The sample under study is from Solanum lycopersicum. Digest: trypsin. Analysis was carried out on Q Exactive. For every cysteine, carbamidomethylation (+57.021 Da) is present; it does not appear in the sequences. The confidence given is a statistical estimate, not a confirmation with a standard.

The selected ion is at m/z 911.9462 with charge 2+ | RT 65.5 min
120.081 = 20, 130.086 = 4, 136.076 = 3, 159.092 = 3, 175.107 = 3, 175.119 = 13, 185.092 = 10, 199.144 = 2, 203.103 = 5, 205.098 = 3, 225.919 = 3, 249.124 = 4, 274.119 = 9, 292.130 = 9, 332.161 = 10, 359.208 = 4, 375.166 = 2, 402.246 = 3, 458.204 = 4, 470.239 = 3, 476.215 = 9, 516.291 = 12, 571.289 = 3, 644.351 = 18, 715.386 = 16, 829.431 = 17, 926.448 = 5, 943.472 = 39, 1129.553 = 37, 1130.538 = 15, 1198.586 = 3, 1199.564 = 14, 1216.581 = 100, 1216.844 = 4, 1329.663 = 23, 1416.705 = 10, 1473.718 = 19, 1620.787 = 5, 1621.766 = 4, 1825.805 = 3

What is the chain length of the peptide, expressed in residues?
The peptide has 16 residues.

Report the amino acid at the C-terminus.
Arginine, R.

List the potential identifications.
TTFGSISWNNAQNQVR
Reliability: 0.99

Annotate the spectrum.
120.08 (Imm-F), 159.09 (Imm-W), 175.11 (a2), 175.12 (y1), 185.09 (b2-H2O), 203.10 (b2), 205.10 (int(FG)), 249.12 (int(TF)), 274.12 (int(SW)), 292.13 (int(FGS)), 332.16 (b3-H2O), 402.25 (y3), 470.24 (int(QNQV)), 476.22 (b5-H2O), 516.29 (y4), 644.35 (y5), 715.39 (y6), 829.43 (y7), 926.45 (y8-NH3), 943.47 (y8), 1129.55 (y9), 1198.59 (y10-H2O), 1199.56 (y10-NH3), 1216.58 (y10), 1329.66 (y11), 1416.71 (y12), 1473.72 (y13), 1620.79 (y14)

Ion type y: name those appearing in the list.
y1, y3, y4, y5, y6, y7, y8, y9, y10, y11, y12, y13 and y14.

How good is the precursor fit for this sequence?
Calculated m/z 911.9452 implies an error of +1.1 ppm.